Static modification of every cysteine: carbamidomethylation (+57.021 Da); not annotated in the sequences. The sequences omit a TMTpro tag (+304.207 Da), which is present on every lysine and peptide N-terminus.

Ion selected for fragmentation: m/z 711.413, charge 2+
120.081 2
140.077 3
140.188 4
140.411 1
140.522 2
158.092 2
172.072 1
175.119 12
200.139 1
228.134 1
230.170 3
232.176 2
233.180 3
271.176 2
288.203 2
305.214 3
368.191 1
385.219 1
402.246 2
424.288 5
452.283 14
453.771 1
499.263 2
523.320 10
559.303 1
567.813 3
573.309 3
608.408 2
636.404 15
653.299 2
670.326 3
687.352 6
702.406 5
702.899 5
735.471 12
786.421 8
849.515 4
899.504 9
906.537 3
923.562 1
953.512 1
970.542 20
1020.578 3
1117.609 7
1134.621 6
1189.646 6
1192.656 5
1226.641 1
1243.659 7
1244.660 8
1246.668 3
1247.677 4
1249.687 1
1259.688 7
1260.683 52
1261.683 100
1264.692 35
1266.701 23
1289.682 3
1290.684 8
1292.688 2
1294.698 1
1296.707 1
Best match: FALVNGNNIR
Chance of being right: 99%
Lower-ranked matches: none close
Explained intensity: 34% | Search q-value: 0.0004 | Observed mass: 1420.811 Da | Order not fixed by the main ion series: none
Peak labels: immonium F = 120.081 | y1-NH3+ = 158.092 | y1+ = 175.119 | y2-NH3+ = 271.176 | y2+ = 288.203 | intact tag = 305.214 | y3-NH3+ = 385.219 | y3+ = 402.246 | a1+ = 424.288 | b1+ = 452.283 | y4-NH3+ = 499.263 | b2+ = 523.320 | y5+ = 573.309 | a3+ = 608.408 | b3+ = 636.404 | y6-NH3+ = 670.326 | y6+ = 687.352 | precursor-H2O++ = 702.406 | precursor-NH3++ = 702.899 | b4+ = 735.471 | y7+ = 786.421 | b5+ = 849.515 | y8+ = 899.504 | b6+ = 906.537 | y9-NH3+ = 953.512 | y9+ = 970.542 | b7+ = 1020.578 | b8+ = 1134.621

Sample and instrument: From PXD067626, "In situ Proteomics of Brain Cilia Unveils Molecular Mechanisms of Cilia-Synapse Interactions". The sample was prepared from Mus musculus. Conditions of this sample: extract: streptavidin-enriched biotinylated proteins; fraction: fraction 11. Digestion of the proteins employed trypsin. The peptide ions were fragmented by HCD.